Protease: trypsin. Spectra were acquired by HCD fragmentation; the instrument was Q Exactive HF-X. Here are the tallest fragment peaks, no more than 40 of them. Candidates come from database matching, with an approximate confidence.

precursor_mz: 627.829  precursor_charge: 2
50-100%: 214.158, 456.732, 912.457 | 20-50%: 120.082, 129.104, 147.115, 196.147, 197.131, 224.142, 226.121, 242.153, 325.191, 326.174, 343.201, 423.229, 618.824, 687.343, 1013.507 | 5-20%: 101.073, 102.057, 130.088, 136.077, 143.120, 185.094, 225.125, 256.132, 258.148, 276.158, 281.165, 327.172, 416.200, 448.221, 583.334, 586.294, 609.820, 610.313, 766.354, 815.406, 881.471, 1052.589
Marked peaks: a(1) (101.07); immonium E (102.06); immonium F (120.08); y(1)-H2O (129.10); y(1)-NH3 (130.09); immonium Y (136.08); y(1) (147.12); a(2) (214.16); b(2)-H2O (224.14); b(2)-NH3 (225.13); int PQ (226.12); b(2) (242.15); y(2)-H2O (258.15); y(2) (276.16); b(3)-H2O (325.19); b(3)-NH3 (326.17); int TPQ (327.17); b(3) (343.20); y(3) (423.23); y(7)-NH3++ (448.22); y(7)++ (456.73); y(4) (586.29); p-H2O++ (618.82); y(5) (687.34); int PQTYFE (766.35); y(6) (815.41); y(7) (912.46); y(8) (1013.51)
Rank 1: QLTPQTYFEK - 99%
Modifications: none
Molecular formula: C58H87N13O18
Calculated mass: 1253.6292 Da
Explained intensity: 82%
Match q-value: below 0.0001
Measured neutral mass: 1253.643 Da
Order not shown by the fragments: Q1-L2